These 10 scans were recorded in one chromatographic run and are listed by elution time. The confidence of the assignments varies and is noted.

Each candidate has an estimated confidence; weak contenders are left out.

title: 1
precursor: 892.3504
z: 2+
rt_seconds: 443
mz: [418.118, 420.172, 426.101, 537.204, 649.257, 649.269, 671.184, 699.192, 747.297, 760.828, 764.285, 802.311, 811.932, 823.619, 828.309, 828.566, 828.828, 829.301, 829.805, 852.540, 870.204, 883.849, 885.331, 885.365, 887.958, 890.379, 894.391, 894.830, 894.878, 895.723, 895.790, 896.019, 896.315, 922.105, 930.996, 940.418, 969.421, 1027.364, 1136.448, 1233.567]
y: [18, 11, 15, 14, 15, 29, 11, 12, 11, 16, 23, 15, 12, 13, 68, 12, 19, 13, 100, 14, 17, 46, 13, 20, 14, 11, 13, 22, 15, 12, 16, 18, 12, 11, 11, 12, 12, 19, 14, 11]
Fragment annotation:
mz,ion
649.269,y(5)
764.285,y(6)
828.309,y(13)^2
883.849,p-NH3^2
Proposed sequence: KPPNYC[+57.0215]EMDGQC[+57.0215]ER (0.60) / anything else (0.40)

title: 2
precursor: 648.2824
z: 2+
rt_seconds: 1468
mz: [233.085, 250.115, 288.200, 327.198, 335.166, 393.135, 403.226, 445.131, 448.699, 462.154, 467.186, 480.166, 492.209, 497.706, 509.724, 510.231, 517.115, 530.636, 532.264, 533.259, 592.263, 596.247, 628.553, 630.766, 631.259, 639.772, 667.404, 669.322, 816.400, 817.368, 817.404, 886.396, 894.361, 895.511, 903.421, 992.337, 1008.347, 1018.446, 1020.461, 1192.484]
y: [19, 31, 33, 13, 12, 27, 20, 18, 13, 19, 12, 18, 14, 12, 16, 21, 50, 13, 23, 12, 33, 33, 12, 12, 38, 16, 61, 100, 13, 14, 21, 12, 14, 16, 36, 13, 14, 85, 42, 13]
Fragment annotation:
mz,ion
288.200,y(2)
403.226,y(3)
532.264,y(4)
669.322,y(5)
335.166,y(5)^2
816.400,y(6)
903.421,y(7)
1018.446,y(8)
509.724,y(8)^2
393.135,b(3)
480.166,b(4)
1008.347,b(8)
886.396,y(7)-NH3
462.154,b(4)-H2O
250.115,a(2)
639.772,p-NH3^2
Proposed sequence: NYDSFHEDLR (0.99)
Calculated mass: 1294.5578 Da
Mass error: -5.8 ppm
Share of listed intensity explained: 48%

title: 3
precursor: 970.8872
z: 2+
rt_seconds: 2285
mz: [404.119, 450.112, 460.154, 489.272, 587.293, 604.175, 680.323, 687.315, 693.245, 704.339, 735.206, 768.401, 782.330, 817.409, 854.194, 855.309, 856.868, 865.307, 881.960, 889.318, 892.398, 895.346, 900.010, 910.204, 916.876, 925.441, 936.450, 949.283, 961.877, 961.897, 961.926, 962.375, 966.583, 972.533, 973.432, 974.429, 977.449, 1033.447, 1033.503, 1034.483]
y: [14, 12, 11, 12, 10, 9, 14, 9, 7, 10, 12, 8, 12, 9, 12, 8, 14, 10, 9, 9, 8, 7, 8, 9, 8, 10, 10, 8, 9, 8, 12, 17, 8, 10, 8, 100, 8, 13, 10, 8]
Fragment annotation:
mz,ion
704.339,y(6)
404.119,b(3)
687.315,y(6)-NH3
961.897,p-H2O^2
962.375,p-NH3^2
Proposed sequence: C[+57.0215]ENMC[+57.0215]PSMNLFSHGTR (0.55) / anything else (0.45)

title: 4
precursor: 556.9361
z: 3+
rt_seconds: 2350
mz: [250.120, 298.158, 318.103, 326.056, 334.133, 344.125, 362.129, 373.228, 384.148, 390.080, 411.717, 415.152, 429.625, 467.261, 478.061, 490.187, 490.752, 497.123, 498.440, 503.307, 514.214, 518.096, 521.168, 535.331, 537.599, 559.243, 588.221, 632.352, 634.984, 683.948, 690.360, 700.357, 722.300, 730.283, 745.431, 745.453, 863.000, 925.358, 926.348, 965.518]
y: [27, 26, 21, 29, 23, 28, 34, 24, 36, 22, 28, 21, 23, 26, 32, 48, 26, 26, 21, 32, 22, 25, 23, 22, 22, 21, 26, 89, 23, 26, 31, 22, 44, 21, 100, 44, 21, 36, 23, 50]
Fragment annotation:
mz,ion
632.352,y(5)
745.453,y(6)
373.228,y(6)^2
965.518,y(8)
Proposed sequence: SDPT[-18.0106]SYAGYIEDLKK (0.15) / SDPTS[-18.0106]YAGYIEDLKK (0.10) / S[-18.0106]DPTSYAGYIEDLKK (0.10) / SD[-18.0106]PTSYAGYIEDLKK (0.10) / anything else (0.55)
The peaks do not settle the modification site.

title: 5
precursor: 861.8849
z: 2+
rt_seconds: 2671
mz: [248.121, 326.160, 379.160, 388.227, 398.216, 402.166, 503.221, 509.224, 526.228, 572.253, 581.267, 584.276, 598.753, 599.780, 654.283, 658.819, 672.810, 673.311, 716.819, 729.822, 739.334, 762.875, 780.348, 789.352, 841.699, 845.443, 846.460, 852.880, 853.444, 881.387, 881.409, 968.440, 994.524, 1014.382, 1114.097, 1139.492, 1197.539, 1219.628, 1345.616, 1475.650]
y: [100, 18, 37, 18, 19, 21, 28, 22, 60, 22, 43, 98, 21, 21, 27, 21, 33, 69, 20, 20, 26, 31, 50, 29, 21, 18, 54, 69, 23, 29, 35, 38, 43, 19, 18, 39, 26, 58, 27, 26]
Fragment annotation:
mz,ion
248.121,y(2)
379.160,y(3)
526.228,y(4)
654.283,y(5)
1139.492,y(10)
398.216,b(3)
584.276,b(5)
881.409,b(8)
968.440,b(9)
1197.539,b(11)
672.810,b(12)^2
1475.650,b(13)
729.822,b(13)-NH3^2
780.348,b(14)-NH3^2
852.880,p-H2O^2
Proposed sequence: FHLGEPEASTQFMTQ (0.99)
Calculated mass: 1721.7719 Da
Mass error: -9.7 ppm
Share of listed intensity explained: 49%

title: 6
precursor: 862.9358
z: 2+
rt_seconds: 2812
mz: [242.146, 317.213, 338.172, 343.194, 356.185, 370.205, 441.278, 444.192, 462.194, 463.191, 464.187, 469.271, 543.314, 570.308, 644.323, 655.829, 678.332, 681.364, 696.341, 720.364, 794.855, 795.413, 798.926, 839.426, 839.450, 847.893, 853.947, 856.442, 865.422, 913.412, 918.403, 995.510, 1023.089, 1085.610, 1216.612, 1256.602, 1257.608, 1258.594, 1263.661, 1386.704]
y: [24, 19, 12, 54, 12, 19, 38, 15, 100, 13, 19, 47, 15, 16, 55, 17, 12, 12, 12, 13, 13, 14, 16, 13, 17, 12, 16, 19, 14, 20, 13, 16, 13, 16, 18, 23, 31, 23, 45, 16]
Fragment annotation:
mz,ion
462.194,y(4)
913.412,y(8)
1256.602,y(11)
678.332,y(12)^2
242.146,b(2)
370.205,b(4)
469.271,b(5)
1263.661,b(12)
444.192,y(4)-H2O
441.278,a(5)
356.185,internal QGAV
696.341,internal PFVHTN
1257.608,y(11) iso1
Proposed sequence: LQGAVPFVHTNVPQSM (0.80) / anything else (0.20)

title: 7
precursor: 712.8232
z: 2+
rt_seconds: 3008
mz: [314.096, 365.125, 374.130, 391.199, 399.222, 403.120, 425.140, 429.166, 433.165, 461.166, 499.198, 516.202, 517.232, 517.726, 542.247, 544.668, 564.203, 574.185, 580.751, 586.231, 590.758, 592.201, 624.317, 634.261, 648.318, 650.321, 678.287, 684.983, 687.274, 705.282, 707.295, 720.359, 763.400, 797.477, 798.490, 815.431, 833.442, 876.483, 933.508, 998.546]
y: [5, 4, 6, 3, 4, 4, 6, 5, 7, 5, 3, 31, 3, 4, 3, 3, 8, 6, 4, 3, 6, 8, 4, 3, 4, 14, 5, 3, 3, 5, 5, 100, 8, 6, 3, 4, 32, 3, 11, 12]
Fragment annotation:
mz,ion
720.359,y(6)
833.442,y(7)
314.096,b(3)
461.166,b(4)
592.201,b(5)
705.282,b(6)
815.431,y(7)-H2O
574.185,b(5)-H2O
687.274,b(6)-H2O
433.165,a(4)
564.203,a(5)
Proposed sequence: S[-18.0106]EDFMLPAYVDR (0.15) / SE[-18.0106]DFMLPAYVDR (0.10) / SED[-18.0106]FMLPAYVDR (0.10) / anything else (0.65)
The peaks do not settle the modification site.

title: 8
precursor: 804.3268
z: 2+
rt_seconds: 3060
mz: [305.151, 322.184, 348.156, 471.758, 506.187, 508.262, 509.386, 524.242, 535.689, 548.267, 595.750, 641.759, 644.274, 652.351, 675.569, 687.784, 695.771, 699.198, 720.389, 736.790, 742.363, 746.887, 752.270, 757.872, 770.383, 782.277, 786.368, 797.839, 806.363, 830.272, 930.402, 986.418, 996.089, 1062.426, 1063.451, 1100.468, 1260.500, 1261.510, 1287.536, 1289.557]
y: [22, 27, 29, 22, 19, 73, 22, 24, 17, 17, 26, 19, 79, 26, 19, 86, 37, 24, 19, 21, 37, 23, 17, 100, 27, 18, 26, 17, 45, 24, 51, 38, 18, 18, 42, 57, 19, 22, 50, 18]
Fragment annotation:
mz,ion
322.184,y(2)
508.262,y(3)
742.363,y(5)
986.418,y(7)
1100.468,y(8)
1260.500,y(9)
348.156,b(3)
1261.510,y(9) iso1
Proposed sequence: FAEC[+57.0215]NDESFWFR (0.99)
Calculated mass: 1606.6511 Da
Mass error: -7.5 ppm
Share of listed intensity explained: 23%

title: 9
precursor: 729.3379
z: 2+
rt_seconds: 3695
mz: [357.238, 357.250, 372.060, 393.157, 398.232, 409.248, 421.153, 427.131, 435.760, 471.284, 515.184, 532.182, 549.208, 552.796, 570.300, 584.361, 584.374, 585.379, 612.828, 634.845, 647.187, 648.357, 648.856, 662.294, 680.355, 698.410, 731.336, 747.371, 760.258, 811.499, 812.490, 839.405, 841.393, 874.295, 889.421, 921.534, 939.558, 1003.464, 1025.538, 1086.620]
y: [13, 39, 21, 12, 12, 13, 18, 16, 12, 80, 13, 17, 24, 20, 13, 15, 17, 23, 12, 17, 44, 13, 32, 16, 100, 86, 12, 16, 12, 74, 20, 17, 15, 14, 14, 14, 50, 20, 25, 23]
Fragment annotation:
mz,ion
357.250,y(3)
471.284,y(4)
584.374,y(5)
698.410,y(6)
811.499,y(7)
939.558,y(8)
1086.620,y(9)
372.060,b(3)
647.187,b(5)
421.153,b(4)-H3PO4
549.208,b(5)-H3PO4
662.294,b(6)-H3PO4
889.421,b(8)-H3PO4
1003.464,b(9)-H3PO4
680.355,p-H3PO4^2
Proposed sequence: M[+15.9949]S[+79.9663]GFQINLNPLK (0.98)
Calculated mass: 1456.6786 Da
Mass error: -11.9 ppm
Share of listed intensity explained: 61%

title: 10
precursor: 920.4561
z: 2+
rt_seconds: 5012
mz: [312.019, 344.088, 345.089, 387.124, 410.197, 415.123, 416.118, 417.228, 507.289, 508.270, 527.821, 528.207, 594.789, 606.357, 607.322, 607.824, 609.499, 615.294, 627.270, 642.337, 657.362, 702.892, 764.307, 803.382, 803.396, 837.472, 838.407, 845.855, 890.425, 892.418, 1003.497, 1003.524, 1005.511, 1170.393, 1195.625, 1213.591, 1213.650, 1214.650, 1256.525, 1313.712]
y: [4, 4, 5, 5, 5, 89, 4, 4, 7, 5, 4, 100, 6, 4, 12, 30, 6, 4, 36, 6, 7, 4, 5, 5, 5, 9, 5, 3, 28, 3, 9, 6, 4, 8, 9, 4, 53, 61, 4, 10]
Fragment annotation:
mz,ion
803.396,y(7)
890.425,y(8)
1003.524,y(9)
1213.650,y(11)
607.322,y(11)^2
344.088,b(3)
415.123,b(4)
528.207,b(5)
627.270,b(6)
1195.625,y(11)-H2O
1214.650,y(11) iso1
Proposed sequence: C[+39.9949]AEALVPLLSNVNVSDR (0.40) / anything else (0.60)

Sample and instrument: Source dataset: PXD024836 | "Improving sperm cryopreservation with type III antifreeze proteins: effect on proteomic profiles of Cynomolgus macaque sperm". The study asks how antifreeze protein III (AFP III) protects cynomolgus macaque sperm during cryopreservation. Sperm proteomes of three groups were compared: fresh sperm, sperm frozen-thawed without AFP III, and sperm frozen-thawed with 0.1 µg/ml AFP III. Enzyme: trypsin. The mass spectrometer used for acquisition was timsTOF Pro.